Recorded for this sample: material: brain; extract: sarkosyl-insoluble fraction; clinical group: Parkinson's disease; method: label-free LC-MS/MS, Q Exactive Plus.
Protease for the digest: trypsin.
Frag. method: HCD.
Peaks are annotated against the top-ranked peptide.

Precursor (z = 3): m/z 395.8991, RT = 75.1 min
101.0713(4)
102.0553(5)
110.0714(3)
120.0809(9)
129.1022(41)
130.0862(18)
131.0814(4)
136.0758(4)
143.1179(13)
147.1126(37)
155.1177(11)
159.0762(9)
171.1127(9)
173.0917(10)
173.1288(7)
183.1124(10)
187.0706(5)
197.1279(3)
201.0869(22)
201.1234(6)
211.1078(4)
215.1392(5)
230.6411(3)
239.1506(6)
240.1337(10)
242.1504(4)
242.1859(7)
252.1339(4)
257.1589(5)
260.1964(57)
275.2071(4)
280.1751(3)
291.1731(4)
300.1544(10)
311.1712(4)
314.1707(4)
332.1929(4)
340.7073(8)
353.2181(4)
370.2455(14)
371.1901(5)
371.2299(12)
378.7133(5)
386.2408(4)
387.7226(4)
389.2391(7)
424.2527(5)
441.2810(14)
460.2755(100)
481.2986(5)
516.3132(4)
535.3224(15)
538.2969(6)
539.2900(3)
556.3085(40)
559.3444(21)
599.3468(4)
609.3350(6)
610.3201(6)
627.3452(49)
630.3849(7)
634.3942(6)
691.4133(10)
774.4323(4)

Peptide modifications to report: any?
Negative.

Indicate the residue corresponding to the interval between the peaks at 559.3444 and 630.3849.
For a gap of 71.0405, the match is alanine (A), with residue mass 71.0371.

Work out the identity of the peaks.
101.0713 = immonium Q, 102.0553 = immonium E, 120.0809 = b2-H2O^2, 129.1022 = y1-H2O, 130.0862 = y1-NH3, 143.1179 = int. AV-CO, 147.1126 = y1, 159.0762 = int. AD-CO, 171.1127 = int. AV, 173.0917 = int. AE-CO, 187.0706 = int. AD, 201.0869 = int. AE, 230.6411 = y4^2, 239.1506 = b2-H2O, 240.1337 = b2-NH3, 242.1504 = int. QL, 242.1859 = y2-H2O, 257.1589 = b2, 260.1964 = y2, 280.1751 = y5^2, 300.1544 = int. LAD, 314.1707 = int. AEL, 353.2181 = b3-NH3, 370.2455 = b3, 371.1901 = int. LADA, 371.2299 = y3-H2O, 389.2391 = y3, 424.2527 = b4-NH3, 441.2810 = b4, 460.2755 = y4, 538.2969 = b5-H2O, 556.3085 = b5, 559.3444 = y5, 599.3468 = a6, 609.3350 = b6-H2O, 610.3201 = b6-NH3, 627.3452 = b6, 630.3849 = y6

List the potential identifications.
1) KQLADAVAELK - 99%

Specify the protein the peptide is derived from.
Tax1-binding protein 1 (TAX1BP1, Q86VP1), residues 403 to 413.

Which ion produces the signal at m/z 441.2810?
At m/z 441.2810: b4, corresponding to the first 4 residues (KQLA), charge 1+.